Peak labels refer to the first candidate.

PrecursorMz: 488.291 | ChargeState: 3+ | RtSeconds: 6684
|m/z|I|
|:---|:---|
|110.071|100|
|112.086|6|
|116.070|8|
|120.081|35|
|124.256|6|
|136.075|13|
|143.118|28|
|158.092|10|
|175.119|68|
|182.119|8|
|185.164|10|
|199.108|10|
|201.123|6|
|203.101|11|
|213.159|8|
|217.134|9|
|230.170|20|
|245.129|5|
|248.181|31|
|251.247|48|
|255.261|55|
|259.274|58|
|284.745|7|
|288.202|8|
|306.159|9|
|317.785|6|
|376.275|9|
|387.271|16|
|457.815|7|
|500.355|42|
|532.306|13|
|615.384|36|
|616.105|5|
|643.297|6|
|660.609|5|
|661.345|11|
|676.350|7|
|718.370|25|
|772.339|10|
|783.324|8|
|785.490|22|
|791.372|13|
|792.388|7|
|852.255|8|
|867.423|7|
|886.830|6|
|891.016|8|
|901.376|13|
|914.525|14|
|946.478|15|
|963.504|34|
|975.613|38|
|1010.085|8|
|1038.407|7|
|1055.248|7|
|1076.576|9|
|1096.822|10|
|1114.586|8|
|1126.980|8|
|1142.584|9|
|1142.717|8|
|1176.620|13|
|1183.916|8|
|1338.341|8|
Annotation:
m/z 175.119: y_1
m/z 500.355: y_4
m/z 615.384: y_5
m/z 963.504: b_6
m/z 718.370: b_4-NH3
m/z 785.490: y_7
m/z 230.170: whole tag
m/z 387.271: y_3
m/z 946.478: b_6-NH3
m/z 914.525: y_8
m/z 532.306: b_2-NH3
m/z 136.075: imm Y
m/z 661.345: b_3-NH3
m/z 158.092: y_1-NH3
m/z 1076.576: b_7
m/z 288.202: y_2
m/z 112.086: imm R-NH3
First choice: (tmt)-YREGLDLVIR
How sure: 95%
Modifications: a TMT 6/10/11-plex tag on the N-terminus; Molecular formula: C63[13C]4H112N17[15N]O18; Intensity explained: 34%; Cleavages seen: 7 of 9; Precursor neutral mass: 1461.851 Da; Order not fixed by the main ion series: Y1-R2, G4-L5

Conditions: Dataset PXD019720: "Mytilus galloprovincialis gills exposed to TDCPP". The sample is from Mytilus galloprovincialis. Enzymatic digestion was performed using trypsin. Recorded on LTQ Orbitrap Elite.